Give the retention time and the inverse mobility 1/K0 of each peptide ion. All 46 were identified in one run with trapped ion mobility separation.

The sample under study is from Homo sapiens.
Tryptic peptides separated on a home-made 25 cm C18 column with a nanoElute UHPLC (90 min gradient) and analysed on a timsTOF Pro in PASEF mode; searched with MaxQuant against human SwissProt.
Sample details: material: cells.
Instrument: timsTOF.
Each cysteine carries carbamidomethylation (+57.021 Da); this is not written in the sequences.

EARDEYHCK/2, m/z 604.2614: 5.4 min, 1/K0 0.885
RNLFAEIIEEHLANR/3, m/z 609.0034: 68.1 min, 1/K0 0.900
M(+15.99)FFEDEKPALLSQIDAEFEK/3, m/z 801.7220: 75.6 min, 1/K0 0.946
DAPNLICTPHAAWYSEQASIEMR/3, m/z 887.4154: 61.7 min, 1/K0 0.990
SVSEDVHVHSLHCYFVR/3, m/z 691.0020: 31.7 min, 1/K0 0.972
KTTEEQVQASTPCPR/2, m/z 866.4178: 10.7 min, 1/K0 1.069
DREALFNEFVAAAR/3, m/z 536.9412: 62.3 min, 1/K0 0.836
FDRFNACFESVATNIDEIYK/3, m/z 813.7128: 71.2 min, 1/K0 0.965
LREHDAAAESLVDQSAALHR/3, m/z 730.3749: 26.6 min, 1/K0 1.021
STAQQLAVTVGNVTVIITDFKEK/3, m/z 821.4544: 83.5 min, 1/K0 1.076
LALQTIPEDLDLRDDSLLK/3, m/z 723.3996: 74.6 min, 1/K0 0.990
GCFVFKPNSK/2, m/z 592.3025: 22.0 min, 1/K0 0.928
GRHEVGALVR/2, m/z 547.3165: 8.0 min, 1/K0 0.900
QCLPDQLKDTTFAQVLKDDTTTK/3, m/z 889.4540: 57.8 min, 1/K0 1.121
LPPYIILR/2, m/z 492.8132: 58.6 min, 1/K0 0.860
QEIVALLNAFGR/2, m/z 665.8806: 77.7 min, 1/K0 0.984
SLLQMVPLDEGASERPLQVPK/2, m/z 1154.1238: 67.5 min, 1/K0 1.339
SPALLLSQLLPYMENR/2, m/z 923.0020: 87.6 min, 1/K0 1.127
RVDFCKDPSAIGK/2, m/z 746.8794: 18.0 min, 1/K0 1.041
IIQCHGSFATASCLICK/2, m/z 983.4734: 40.0 min, 1/K0 1.187
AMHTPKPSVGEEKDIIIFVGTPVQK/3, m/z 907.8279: 49.6 min, 1/K0 1.059
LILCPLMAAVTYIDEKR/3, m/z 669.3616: 84.5 min, 1/K0 0.983
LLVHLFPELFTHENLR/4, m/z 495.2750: 72.7 min, 1/K0 0.889
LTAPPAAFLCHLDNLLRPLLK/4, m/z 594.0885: 88.5 min, 1/K0 0.897
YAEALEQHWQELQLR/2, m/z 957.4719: 54.1 min, 1/K0 1.189
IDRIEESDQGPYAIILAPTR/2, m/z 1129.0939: 59.0 min, 1/K0 1.254
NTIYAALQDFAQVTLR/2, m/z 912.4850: 86.6 min, 1/K0 1.200
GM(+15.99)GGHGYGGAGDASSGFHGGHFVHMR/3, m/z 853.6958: 17.9 min, 1/K0 1.044
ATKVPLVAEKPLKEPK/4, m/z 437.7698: 19.2 min, 1/K0 0.809
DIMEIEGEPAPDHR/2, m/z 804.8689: 34.2 min, 1/K0 1.075
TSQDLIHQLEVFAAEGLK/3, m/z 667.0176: 86.0 min, 1/K0 0.927
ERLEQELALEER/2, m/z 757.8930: 33.3 min, 1/K0 1.029
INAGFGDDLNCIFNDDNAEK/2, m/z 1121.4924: 67.8 min, 1/K0 1.237
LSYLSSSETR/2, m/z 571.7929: 22.2 min, 1/K0 0.909
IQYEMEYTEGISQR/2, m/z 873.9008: 41.8 min, 1/K0 1.087
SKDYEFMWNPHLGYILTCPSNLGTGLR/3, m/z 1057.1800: 76.8 min, 1/K0 1.037
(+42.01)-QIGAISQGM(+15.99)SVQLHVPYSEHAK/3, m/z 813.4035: 79.2 min, 1/K0 0.982
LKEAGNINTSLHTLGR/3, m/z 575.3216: 24.9 min, 1/K0 0.884
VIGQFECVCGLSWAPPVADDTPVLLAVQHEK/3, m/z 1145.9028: 82.4 min, 1/K0 1.137
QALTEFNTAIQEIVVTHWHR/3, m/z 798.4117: 78.3 min, 1/K0 0.970
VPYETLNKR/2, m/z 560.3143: 12.7 min, 1/K0 0.927
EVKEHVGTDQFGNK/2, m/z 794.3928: 9.5 min, 1/K0 1.049
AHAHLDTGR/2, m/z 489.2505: 6.3 min, 1/K0 0.837
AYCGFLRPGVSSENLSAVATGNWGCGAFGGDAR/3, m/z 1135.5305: 69.8 min, 1/K0 1.104
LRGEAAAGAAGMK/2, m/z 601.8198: 8.4 min, 1/K0 0.943
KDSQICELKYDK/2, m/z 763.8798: 13.3 min, 1/K0 1.021